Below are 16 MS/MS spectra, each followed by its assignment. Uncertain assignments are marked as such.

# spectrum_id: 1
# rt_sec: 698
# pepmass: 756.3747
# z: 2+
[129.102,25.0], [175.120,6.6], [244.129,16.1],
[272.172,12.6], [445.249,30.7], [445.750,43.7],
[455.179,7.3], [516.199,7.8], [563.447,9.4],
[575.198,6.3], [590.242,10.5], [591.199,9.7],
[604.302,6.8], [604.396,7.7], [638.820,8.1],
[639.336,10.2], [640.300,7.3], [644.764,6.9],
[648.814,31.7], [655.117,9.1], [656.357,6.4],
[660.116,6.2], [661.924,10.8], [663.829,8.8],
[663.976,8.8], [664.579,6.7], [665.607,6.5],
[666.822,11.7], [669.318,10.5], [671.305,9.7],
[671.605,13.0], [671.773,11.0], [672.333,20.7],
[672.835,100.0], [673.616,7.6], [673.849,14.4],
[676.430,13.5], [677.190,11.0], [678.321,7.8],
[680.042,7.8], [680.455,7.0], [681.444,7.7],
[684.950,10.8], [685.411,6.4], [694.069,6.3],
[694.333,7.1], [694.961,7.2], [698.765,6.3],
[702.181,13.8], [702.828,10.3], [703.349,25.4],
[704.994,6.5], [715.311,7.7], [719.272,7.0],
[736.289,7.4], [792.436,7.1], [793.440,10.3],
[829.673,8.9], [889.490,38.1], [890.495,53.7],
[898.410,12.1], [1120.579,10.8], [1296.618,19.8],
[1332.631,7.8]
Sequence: SKPSTITNTNSHPQ
Conf.: 0.60
Other candidates: anything else (0.40)
Matched peaks: y12^2 at 648.814 | y12 at 1296.618 | y2 at 244.129 | y8 at 898.410 | y12-NH3^2 at 640.300

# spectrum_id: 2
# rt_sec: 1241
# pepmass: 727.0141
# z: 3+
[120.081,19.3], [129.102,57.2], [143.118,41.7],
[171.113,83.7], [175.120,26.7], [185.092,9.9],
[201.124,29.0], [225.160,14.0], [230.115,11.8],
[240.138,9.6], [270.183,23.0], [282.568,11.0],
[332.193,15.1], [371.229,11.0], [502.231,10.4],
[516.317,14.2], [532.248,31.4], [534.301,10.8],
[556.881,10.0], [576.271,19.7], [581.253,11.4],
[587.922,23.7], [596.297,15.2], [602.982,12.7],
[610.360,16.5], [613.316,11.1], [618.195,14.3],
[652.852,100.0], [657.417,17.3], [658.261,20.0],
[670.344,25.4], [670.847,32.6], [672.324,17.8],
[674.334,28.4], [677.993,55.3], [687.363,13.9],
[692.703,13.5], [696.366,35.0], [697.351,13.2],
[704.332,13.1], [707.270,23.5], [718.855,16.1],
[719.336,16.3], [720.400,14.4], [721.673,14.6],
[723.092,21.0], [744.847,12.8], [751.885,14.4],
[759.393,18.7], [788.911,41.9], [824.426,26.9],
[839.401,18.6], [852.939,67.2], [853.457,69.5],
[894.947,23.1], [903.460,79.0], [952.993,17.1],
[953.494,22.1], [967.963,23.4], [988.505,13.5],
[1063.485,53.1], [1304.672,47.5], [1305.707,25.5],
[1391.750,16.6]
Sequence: FPEQC[Carbamidomethyl]GIGVKPC[Carbamidomethyl]SEEGTKR
Conf.: 0.90
Elemental formula: C91H147N27O31S2; Monoisotopic mass: 2178.0198 Da; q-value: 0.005; Order not shown by the fragments: E3-Q4, G6-I7, G8-V9, P11-K18
Matched peaks: y18^3 at 677.993 | y9 at 1063.485 | y9^2 at 532.248 | y12^2 at 674.334 | y1 at 175.120 | y17^2 at 967.963 | imm. F at 120.081 | y14^2 at 759.393 | y15^2 at 839.401 | y10^2 at 596.297 | b4 at 502.231

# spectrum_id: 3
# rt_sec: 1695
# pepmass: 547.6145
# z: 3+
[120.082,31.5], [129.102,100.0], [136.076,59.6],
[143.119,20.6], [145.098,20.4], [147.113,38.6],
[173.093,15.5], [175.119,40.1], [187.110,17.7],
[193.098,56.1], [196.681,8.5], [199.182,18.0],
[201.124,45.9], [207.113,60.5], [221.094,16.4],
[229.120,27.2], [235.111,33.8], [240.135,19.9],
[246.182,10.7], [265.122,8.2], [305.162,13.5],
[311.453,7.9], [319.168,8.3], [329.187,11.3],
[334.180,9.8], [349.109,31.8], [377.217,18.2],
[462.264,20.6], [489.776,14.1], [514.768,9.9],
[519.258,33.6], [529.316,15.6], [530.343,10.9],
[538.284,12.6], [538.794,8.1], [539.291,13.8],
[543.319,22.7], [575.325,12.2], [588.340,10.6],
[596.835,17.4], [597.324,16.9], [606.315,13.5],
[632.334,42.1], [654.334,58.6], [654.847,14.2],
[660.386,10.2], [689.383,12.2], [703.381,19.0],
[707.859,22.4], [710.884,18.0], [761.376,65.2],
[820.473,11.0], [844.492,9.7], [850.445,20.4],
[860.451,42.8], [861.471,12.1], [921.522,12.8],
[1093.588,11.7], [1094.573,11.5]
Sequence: GYIDVDKFQNTNVK
Conf.: 0.99
Elemental formula: C73H113N19O24; Monoisotopic mass: 1639.8206 Da; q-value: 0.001; Order not shown by the fragments: G1-Y2, N10-N12
Matched peaks: y1-H2O at 129.102 | imm. Y at 136.076 | y11^2 at 654.334 | a2 at 193.098 | y1 at 147.113 | int DKFQ at 519.258 | imm. F at 120.082 | y7 at 850.445 | y6 at 703.381 | y12^2 at 710.884 | y10^2 at 596.835 | b2 at 221.094 | y8^2 at 489.776 | y9-H2O^2 at 538.284 | y5 at 575.325 | y9 at 1093.588 | y2 at 246.182 | b3 at 334.180

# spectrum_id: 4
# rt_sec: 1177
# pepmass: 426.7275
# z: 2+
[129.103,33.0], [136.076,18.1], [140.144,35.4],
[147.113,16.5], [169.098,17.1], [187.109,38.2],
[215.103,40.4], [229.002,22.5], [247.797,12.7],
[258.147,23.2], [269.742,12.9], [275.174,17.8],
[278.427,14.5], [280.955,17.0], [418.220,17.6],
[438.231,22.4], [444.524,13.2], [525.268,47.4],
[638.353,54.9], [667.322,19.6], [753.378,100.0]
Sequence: VDLSYQK
Conf.: 0.99
Elemental formula: C38H61N9O13; Monoisotopic mass: 851.4389 Da; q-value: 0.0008; Order not shown by the fragments: none
Matched peaks: y6 at 753.378 | y5 at 638.353 | y4 at 525.268 | b2 at 215.103 | a2 at 187.109 | y1-H2O at 129.103 | y2-NH3 at 258.147 | y3 at 438.231 | imm. Y at 136.076 | y2 at 275.174 | y1 at 147.113

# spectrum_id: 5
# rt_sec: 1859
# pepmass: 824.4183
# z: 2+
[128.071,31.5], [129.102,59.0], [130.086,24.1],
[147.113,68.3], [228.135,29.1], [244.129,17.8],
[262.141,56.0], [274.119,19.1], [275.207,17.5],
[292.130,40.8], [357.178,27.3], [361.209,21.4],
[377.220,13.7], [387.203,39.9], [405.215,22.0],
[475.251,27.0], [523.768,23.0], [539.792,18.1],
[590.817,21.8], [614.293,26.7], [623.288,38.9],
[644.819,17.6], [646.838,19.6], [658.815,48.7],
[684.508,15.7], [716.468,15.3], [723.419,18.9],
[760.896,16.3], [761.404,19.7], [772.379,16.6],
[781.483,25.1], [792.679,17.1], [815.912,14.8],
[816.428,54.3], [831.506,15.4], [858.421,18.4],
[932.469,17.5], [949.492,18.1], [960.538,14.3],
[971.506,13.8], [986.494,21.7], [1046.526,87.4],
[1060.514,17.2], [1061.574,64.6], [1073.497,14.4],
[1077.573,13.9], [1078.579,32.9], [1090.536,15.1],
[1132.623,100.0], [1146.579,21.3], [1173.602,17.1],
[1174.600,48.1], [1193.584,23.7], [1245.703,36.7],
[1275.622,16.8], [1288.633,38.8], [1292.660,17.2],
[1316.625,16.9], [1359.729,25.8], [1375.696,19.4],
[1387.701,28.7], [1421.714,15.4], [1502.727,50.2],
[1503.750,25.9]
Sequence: AGVEVDERGFINVDK
Conf.: 0.99
Elemental formula: C71H114N20O25; Monoisotopic mass: 1646.8264 Da; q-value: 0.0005; Order not shown by the fragments: A1-V3, V5-D6, E7-F10
Matched peaks: y1 at 147.113 | y1-H2O at 129.102 | y2 at 262.141 | y10-H2O at 1174.600 | b3 at 228.135 | b4 at 357.178 | y4 at 475.251 | y1-NH3 at 130.086 | y3 at 361.209 | y2-H2O at 244.129 | b10 at 1060.514 | b11 at 1173.602 | prec-NH3^2 at 815.912 | y9 at 1077.573

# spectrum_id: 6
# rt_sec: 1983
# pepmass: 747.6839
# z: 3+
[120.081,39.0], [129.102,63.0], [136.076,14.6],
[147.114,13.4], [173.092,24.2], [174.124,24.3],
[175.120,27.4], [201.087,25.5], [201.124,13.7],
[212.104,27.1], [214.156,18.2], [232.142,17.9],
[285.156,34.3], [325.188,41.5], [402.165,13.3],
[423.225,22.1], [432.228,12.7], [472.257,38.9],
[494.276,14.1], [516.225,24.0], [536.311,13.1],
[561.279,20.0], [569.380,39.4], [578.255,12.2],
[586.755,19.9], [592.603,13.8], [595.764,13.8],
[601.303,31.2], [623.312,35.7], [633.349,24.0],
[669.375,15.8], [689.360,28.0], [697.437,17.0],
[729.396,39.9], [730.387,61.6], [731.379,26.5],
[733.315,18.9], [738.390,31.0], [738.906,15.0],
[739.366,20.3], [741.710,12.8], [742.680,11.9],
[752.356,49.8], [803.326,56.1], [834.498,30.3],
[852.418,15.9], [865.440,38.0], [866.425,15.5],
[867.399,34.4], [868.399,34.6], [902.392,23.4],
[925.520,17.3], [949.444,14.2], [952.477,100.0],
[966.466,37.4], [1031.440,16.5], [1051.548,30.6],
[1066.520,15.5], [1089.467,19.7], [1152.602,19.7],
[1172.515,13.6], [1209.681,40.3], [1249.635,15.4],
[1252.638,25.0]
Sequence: FASTHGDSSAQTVSLEEYVGR
Conf.: 0.99
Elemental formula: C95H145N27O36; Monoisotopic mass: 2240.0346 Da; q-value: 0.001; Order not shown by the fragments: F1-S8, S9-Q11, Y18-V19
Matched peaks: y8 at 952.477 | b8 at 803.326 | y6 at 752.356 | imm. F at 120.081 | y7 at 865.440 | y5 at 623.312 | y9 at 1051.548 | y1 at 175.120 | b12-H2O^2 at 586.755 | b11 at 1089.467 | y10 at 1152.602 | y2 at 232.142 | imm. Y at 136.076 | y4 at 494.276 | b12^2 at 595.764 | b12-H2O at 1172.515 | b8^2 at 402.165

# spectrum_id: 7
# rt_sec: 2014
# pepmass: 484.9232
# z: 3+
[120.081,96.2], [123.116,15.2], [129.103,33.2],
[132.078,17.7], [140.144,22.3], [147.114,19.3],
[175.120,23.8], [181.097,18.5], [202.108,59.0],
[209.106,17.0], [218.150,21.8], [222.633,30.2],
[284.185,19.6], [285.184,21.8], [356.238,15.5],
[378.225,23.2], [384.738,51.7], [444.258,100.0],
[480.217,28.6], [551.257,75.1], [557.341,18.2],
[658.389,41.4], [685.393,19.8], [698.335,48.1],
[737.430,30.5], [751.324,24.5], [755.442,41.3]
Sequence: AHGDVAFPTLPATR
Conf.: 0.99
Elemental formula: C65H101N19O19; Monoisotopic mass: 1451.7521 Da; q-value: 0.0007; Order not shown by the fragments: A1-H2, G3-V5, P11-T13
Matched peaks: y4 at 444.258 | imm. F at 120.081 | b6 at 551.257 | b7 at 698.335 | y6 at 658.389 | y7 at 755.442 | y7-H2O at 737.430 | y4^2 at 222.633 | b5 at 480.217 | y1 at 175.120 | y7^2 at 378.225 | y5 at 557.341 | b2 at 209.106

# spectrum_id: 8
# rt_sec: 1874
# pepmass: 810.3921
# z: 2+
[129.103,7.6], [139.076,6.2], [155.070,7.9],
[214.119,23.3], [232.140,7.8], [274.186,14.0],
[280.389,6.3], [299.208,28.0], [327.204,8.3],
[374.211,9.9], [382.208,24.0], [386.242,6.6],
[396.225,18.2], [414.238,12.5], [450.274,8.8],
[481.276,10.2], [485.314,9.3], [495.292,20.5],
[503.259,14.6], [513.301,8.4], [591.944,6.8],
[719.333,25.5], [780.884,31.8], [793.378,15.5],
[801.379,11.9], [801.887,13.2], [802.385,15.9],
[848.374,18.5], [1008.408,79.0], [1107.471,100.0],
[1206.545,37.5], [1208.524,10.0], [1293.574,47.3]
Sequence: VGGLSVVC[Carbamidomethyl]ESEEAAGR
Conf.: 0.99
Elemental formula: C65H110N20O26S; Monoisotopic mass: 1618.7621 Da; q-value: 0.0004; Order not shown by the fragments: V1-G3, S10-E11, G15-R16
Matched peaks: y10 at 1107.471 | y9 at 1008.408 | y12 at 1293.574 | y11 at 1206.545 | a4 at 299.208 | y7 at 719.333 | b3 at 214.119 | b6-H2O at 495.292 | y8 at 848.374 | b5-H2O at 396.225 | prec-NH3^2+i at 802.385 | y5 at 503.259 | prec-NH3^2 at 801.887 | b5 at 414.238 | prec-H2O^2 at 801.379 | y4 at 374.211 | b6 at 513.301 | b4 at 327.204 | y2 at 232.140 | a2 at 129.103 | a5 at 386.242

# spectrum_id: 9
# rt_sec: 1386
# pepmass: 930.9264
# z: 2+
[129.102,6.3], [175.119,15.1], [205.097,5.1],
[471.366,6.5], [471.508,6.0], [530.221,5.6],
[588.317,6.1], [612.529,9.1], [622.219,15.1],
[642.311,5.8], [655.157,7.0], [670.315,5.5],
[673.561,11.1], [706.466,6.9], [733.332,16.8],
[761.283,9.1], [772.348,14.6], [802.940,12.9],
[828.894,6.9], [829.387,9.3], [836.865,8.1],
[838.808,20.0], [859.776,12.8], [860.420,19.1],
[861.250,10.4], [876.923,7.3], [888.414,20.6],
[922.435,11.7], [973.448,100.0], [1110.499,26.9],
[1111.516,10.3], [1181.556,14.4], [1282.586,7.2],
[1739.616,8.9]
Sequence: GFIC[Carbamidomethyl]TTAHPAGC[Carbamidomethyl]EANVR
Conf.: 0.99
Elemental formula: C77H121N25O25S2; Monoisotopic mass: 1859.8407 Da; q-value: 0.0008; Order not shown by the fragments: G1-F2, C4-T5, P9-C12, E13-V16
Matched peaks: y9 at 973.448 | y10 at 1110.499 | b8 at 888.414 | b7-H2O at 733.332 | y1 at 175.119 | y14^2 at 772.348 | y11 at 1181.556 | y12 at 1282.586 | y15^2 at 828.894 | y5 at 588.317 | b2 at 205.097

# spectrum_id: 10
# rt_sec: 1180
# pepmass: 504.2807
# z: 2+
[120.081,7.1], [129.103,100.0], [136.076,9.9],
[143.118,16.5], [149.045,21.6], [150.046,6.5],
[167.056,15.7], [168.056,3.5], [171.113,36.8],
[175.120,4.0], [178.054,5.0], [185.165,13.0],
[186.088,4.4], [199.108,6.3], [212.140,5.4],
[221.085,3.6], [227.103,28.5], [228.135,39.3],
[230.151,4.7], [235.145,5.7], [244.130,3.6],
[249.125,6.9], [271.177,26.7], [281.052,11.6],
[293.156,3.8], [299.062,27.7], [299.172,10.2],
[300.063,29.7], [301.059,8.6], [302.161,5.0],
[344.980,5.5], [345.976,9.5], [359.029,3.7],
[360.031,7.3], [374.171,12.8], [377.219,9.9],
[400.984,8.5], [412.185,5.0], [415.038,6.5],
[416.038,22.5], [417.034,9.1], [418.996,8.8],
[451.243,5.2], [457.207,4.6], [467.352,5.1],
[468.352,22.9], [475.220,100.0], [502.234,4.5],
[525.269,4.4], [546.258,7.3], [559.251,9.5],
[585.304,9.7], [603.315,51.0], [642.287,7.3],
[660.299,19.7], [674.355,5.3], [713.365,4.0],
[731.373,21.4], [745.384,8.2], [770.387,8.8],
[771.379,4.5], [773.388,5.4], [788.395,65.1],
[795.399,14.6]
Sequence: LVSAQFSQK
Conf.: 0.60
Other candidates: anything else (0.40)
Matched peaks: y1-H2O at 129.103 | y7 at 795.399 | a2 at 185.165 | imm. F at 120.081

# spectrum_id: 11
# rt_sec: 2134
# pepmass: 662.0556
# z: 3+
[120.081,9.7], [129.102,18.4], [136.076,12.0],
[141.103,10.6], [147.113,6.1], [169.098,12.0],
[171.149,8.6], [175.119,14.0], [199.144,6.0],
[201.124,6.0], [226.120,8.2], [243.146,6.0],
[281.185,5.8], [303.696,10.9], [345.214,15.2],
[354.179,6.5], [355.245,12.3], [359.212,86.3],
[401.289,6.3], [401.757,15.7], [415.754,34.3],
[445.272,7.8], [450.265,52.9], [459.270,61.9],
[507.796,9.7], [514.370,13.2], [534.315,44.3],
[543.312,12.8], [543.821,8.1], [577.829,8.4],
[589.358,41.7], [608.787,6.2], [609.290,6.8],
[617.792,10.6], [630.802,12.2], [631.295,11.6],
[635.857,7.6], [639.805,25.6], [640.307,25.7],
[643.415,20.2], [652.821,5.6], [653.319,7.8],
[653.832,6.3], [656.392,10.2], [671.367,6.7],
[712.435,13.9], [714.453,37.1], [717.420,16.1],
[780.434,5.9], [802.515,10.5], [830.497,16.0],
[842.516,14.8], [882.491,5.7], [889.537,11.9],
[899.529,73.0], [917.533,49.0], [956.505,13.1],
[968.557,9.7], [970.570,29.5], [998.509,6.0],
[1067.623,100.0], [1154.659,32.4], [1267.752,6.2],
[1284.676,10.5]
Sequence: VVRPHQLSPAGQAELLLR
Conf.: 0.99
Elemental formula: C88H150N28O24; Monoisotopic mass: 1983.1378 Da; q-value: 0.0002; Order not shown by the fragments: P4-H5
Matched peaks: y10 at 1067.623 | b6^2 at 359.212 | y8 at 899.529 | b8^2 at 459.270 | y8^2 at 450.265 | b8 at 917.533 | y10^2 at 534.315 | b5 at 589.358 | y6 at 714.453 | b7^2 at 415.754 | y11 at 1154.659 | y9 at 970.570 | y5 at 643.415 | b6 at 717.420 | b7 at 830.497 | y7 at 842.516 | y1 at 175.119 | y4 at 514.370 | b10^2 at 543.312 | b3 at 355.245 | int PA at 169.098 | a8 at 889.537 | int PA-CO at 141.103 | b9^2 at 507.796 | a2 at 171.149 | y11^2 at 577.829 | int PAG at 226.120 | b12^2 at 635.857 | b13^2 at 671.367 | int PAGQ at 354.179 | y3 at 401.289 | y12 at 1267.752 | int LS at 201.124 | b2 at 199.144

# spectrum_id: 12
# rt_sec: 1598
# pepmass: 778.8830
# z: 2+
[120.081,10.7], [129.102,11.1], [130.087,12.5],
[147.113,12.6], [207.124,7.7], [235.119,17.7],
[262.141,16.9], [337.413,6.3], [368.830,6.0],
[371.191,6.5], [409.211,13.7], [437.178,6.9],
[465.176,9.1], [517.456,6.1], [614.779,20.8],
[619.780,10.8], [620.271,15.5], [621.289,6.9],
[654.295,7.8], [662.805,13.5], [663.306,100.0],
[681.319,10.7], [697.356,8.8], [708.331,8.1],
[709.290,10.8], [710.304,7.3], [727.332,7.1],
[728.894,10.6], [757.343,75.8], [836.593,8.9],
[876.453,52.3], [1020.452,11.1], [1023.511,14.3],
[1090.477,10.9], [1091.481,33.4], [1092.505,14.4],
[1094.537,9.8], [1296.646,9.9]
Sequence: YPTTAFPTAGSTSGAK
Conf.: 0.90
Elemental formula: C69H105N17O24; Monoisotopic mass: 1555.7518 Da; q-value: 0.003; Order not shown by the fragments: T3-A5, P7-S11, T12-A15
Matched peaks: b6-H2O at 663.306 | y10 at 876.453 | y11 at 1023.511 | y1 at 147.113 | y1-NH3 at 130.087 | y1-H2O at 129.102 | b6 at 681.319 | imm. F at 120.081 | y14 at 1296.646 | b11 at 1094.537 | y15^2 at 697.356 | int PTTA at 371.191

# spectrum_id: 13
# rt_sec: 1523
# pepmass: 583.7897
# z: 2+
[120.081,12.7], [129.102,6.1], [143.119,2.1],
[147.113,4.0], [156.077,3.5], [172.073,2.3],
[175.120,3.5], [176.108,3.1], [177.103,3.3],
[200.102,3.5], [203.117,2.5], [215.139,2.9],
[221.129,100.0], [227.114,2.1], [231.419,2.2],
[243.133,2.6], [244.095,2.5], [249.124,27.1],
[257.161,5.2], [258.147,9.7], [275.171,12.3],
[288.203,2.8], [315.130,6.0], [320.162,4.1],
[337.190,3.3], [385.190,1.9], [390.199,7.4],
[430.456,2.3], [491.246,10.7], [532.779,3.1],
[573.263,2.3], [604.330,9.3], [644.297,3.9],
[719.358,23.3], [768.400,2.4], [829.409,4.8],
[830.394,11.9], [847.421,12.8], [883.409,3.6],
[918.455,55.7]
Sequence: TFAQDLTDQK
Conf.: 0.99
Elemental formula: C50H79N13O19; Monoisotopic mass: 1165.5615 Da; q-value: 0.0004; Order not shown by the fragments: T1-F2
Matched peaks: a2 at 221.129 | y8 at 918.455 | b2 at 249.124 | y6 at 719.358 | y7 at 847.421 | imm. F at 120.081 | y2 at 275.171 | y7-NH3 at 830.394 | y4 at 491.246 | y2-NH3 at 258.147 | y5 at 604.330 | y3 at 390.199 | y1-H2O at 129.102 | int AQD at 315.130 | y2-H2O at 257.161 | y7-H2O at 829.409 | b3 at 320.162 | y1 at 147.113 | int AQ at 200.102 | int LT at 215.139 | int QD at 244.095

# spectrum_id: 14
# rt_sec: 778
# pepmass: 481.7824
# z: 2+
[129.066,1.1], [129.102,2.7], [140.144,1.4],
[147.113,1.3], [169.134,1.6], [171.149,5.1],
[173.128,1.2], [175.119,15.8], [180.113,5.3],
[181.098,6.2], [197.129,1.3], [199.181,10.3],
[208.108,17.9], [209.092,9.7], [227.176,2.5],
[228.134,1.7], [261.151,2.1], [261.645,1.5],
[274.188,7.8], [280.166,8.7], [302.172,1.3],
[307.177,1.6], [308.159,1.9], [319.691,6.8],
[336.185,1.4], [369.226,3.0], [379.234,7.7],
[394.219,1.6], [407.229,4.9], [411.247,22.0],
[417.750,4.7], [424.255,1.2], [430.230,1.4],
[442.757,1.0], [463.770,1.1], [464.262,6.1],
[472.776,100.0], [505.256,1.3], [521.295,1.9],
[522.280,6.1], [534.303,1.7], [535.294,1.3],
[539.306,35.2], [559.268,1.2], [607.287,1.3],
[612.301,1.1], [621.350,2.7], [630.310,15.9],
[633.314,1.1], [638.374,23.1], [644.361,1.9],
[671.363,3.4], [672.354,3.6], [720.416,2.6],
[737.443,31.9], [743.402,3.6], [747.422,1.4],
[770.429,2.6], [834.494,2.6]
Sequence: QPVVQHVR
Conf.: 0.99
Elemental formula: C42H71N15O11; Monoisotopic mass: 961.5457 Da; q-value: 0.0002; Order not shown by the fragments: none
Matched peaks: prec-H2O^2 at 472.776 | y4 at 539.306 | y6 at 737.443 | y5 at 638.374 | y3 at 411.247 | b2-H2O at 208.108 | y1 at 175.119 | b2-NH3 at 209.092 | y2 at 274.188 | y5^2 at 319.691 | int VVQH at 464.262 | y4-NH3 at 522.280 | b4-NH3 at 407.229 | y7^2 at 417.750 | b6-NH3 at 672.354 | b6-H2O at 671.363 | y6^2 at 369.226 | y5-NH3 at 621.350 | b7-H2O at 770.429 | y6-NH3 at 720.416 | y7 at 834.494 | b3-NH3 at 308.159 | y4-H2O at 521.295 | int VQ at 228.134 | b5-H2O at 534.303 | y3-NH3 at 394.219 | int PV-CO at 169.134 | b3-H2O at 307.177 | y4-NH3^2 at 261.645 | b6-H2O^2 at 336.185 | b5-NH3 at 535.294 | int PV at 197.129 | b4 at 424.255

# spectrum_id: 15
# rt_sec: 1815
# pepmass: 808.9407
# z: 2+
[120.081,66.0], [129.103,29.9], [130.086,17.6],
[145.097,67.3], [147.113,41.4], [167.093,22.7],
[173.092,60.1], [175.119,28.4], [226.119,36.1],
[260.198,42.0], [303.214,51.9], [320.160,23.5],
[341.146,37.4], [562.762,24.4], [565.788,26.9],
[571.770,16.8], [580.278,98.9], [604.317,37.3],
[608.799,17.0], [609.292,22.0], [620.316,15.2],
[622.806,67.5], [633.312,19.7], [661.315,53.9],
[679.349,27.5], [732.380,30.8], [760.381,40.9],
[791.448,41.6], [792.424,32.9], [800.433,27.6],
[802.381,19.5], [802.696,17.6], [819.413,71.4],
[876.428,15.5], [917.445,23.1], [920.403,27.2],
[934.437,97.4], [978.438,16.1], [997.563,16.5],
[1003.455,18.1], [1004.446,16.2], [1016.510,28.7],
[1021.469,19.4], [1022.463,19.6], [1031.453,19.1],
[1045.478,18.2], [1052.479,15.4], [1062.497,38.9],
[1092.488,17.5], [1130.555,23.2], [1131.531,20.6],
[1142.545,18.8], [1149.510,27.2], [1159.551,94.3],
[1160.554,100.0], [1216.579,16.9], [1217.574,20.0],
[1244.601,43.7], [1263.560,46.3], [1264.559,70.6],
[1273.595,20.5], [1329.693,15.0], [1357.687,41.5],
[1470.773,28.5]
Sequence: FSTQRPEAVNNLLK
Conf.: 0.99
Elemental formula: C71H117N21O22; Monoisotopic mass: 1615.8682 Da; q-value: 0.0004; Order not shown by the fragments: F1-R5, P6-A8
Matched peaks: b11^2 at 622.806 | imm. F at 120.081 | b11 at 1244.601 | y2 at 260.198 | b12 at 1357.687 | y1 at 147.113 | y1-H2O at 129.103 | b9 at 1016.510 | b13 at 1470.773 | prec-NH3^2 at 800.433 | b12^2 at 679.349 | b10^2 at 565.788 | b10 at 1130.555 | b8 at 917.445 | y1-NH3 at 130.086 | y9 at 997.563 | b5 at 620.316 | a12 at 1329.693

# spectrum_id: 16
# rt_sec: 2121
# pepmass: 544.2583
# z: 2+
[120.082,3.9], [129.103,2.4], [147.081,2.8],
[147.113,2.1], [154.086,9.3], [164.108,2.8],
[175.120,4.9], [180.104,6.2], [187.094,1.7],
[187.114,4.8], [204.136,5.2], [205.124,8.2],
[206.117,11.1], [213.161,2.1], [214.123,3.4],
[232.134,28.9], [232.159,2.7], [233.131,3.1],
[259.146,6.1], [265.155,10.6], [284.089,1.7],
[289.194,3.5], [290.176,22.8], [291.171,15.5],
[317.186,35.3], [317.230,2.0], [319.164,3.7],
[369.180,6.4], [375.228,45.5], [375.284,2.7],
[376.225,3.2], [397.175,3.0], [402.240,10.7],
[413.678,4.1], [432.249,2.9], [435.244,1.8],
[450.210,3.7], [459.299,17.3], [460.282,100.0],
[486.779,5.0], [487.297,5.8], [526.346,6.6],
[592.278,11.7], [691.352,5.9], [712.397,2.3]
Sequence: [Gln->pyro-Glu]-QGDLVC[Carbamidomethyl]LDGK
Conf.: 0.90
Elemental formula: C45H74N12O17S; Monoisotopic mass: 1086.5016 Da; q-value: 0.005; Order not shown by the fragments: Q1-D3
Matched peaks: y5 at 592.278 | a4 at 369.180 | y6 at 691.352 | y2 at 204.136 | y3 at 319.164 | b4 at 397.175 | y4 at 432.249 | y1-H2O at 129.103 | y1 at 147.113 | b3 at 284.089

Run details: Digestion: trypsin. Mass spectrometer: LTQ Orbitrap Elite. Fragmentation method: HCD.